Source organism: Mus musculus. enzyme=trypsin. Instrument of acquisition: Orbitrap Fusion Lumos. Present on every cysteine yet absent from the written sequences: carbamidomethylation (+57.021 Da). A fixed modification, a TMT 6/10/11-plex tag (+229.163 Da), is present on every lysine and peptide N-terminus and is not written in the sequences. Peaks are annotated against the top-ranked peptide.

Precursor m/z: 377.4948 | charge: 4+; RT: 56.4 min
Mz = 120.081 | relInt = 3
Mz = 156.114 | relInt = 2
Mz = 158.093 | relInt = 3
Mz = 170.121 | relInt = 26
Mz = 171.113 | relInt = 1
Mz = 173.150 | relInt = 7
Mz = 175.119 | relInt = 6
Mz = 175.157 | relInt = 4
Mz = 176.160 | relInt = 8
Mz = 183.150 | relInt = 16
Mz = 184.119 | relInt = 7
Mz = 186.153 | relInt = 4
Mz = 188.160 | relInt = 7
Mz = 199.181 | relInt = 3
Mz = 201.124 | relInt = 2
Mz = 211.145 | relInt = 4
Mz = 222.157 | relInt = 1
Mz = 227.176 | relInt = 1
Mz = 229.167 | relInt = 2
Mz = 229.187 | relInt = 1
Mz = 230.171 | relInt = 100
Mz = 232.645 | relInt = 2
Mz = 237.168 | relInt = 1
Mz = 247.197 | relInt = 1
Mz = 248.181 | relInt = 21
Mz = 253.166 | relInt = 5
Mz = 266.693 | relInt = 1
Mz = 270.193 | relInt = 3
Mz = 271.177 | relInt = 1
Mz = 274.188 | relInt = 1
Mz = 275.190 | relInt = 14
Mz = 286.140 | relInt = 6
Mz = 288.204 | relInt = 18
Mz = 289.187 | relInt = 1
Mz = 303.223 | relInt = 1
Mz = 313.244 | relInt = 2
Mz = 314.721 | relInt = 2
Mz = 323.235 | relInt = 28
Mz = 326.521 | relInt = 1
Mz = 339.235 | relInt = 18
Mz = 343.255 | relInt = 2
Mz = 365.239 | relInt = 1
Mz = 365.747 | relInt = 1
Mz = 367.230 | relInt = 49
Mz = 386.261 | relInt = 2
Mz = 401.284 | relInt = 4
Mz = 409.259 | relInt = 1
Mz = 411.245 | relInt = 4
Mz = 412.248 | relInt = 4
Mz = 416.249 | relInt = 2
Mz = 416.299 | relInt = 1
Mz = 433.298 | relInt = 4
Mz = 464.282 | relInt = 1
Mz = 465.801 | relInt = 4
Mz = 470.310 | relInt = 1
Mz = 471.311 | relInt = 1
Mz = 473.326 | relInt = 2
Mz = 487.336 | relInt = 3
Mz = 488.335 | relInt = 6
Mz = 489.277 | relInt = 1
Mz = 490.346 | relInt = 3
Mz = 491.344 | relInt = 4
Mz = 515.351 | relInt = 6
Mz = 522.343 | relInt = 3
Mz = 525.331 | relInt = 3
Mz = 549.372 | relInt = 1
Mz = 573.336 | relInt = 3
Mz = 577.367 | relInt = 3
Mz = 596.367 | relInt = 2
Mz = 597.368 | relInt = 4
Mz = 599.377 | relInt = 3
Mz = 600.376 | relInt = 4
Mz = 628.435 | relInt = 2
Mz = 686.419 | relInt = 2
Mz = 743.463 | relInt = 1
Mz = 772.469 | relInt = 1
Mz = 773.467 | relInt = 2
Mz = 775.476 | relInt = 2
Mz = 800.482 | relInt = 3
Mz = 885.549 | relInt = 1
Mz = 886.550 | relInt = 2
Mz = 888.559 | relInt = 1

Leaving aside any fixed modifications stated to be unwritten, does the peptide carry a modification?
No reportable modification.

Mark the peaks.
b1²⁺ = 184.119; cleaved tag = 230.171; b2²⁺ = 232.645; y2²⁺ = 266.693; internal-LGD = 286.140; b3²⁺ = 289.187; y3-NH3²⁺ = 314.721; y3²⁺ = 323.235; a1 = 339.235; b1 = 367.230; y5²⁺ = 409.259; b2 = 464.282; y6²⁺ = 465.801; y2-NH3 = 515.351; y7²⁺ = 522.343; a3 = 549.372; b3 = 577.367; y3-NH3 = 628.435; y4-NH3 = 743.463; y5-NH3 = 800.482

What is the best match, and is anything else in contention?
HPLLGDLRK
Match confidence: 99%

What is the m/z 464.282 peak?
The m/z 464.282 peak is b2, meaning the first 2 residues (HP), charge 1+.

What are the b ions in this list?
b1, b2 and b3.

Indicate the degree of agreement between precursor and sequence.
The calculated m/z comes out at 377.4935, for an error of +3.5 ppm.